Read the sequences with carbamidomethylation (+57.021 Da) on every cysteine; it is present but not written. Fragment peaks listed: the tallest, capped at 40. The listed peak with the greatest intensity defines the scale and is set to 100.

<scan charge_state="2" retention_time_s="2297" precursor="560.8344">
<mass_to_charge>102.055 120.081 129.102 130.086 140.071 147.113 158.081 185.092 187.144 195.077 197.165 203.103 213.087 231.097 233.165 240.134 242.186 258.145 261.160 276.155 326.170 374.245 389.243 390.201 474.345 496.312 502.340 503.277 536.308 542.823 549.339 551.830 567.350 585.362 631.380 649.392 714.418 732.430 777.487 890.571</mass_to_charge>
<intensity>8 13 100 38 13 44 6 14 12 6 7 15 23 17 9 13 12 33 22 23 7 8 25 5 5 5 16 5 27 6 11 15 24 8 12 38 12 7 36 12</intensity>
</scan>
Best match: ETIKLFLEK (prob. 99%)
Molecular formula: C53H89N11O15; Calculated mass: 1119.6540 Da; Intensity explained: 86%
Peak assignments:
147.113 y1
276.155 y2
389.243 y3
536.308 y4
649.392 y5
777.487 y6
890.571 y7
496.312 y8++
231.097 b2
585.362 b5
732.430 b6
129.102 y1-H2O
130.086 y1-NH3
258.145 y2-H2O
631.380 y5-H2O
213.087 b2-H2O
326.170 b3-H2O
567.350 b5-H2O
714.418 b6-H2O
102.055 a1
203.103 a2
551.830 parent-H2O++
233.165 int LF-CO
242.186 int IK
261.160 int LF
374.245 int LFL
390.201 int FLE
502.340 int IKLF
120.081 F immonium

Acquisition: The sample: run type: standard. Fragmentation = HCD. Source: synthetic peptides.